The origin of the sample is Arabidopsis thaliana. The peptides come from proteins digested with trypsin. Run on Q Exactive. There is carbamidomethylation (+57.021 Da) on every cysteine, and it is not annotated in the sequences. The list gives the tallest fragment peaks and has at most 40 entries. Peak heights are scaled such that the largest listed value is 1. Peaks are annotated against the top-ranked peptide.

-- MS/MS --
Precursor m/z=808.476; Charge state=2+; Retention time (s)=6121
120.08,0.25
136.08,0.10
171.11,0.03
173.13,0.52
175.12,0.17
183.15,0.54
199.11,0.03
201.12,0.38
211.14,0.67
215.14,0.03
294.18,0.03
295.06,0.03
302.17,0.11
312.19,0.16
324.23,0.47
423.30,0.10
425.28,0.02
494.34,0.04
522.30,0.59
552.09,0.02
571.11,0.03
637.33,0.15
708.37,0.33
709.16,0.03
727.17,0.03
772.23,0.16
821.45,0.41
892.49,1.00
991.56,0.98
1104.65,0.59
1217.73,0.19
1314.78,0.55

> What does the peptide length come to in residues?
Peptide length = 15 residues.

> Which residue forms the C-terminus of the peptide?
Arginine, symbol R.

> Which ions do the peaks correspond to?
175.12 [y1 +R], 522.30 [y4 +TVF], 637.33 [y5 +D], 708.37 [y6 +A], 821.45 [y7 +I], 892.49 [y8 +A], 991.56 [y9 +V], 1104.65 [y10 +L], 1217.73 [y11 +L], 1314.78 [y12 +P], 201.12 [b2 +SL], 302.17 [b3 +T], 173.13 [a2], 171.11 [internal-VA], 183.15 [internal-PL-CO], 199.11 [internal-TP], 211.14 [internal-PL], 215.14 [internal-LT], 294.18 [internal-LTP-H2O], 312.19 [internal-LTP], 324.23 [internal-PLL], 423.30 [internal-PLLV], 494.34 [internal-PLLVA], 120.08 [immonium F]

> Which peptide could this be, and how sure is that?
SLTPLLVAIADTVFR, 0.99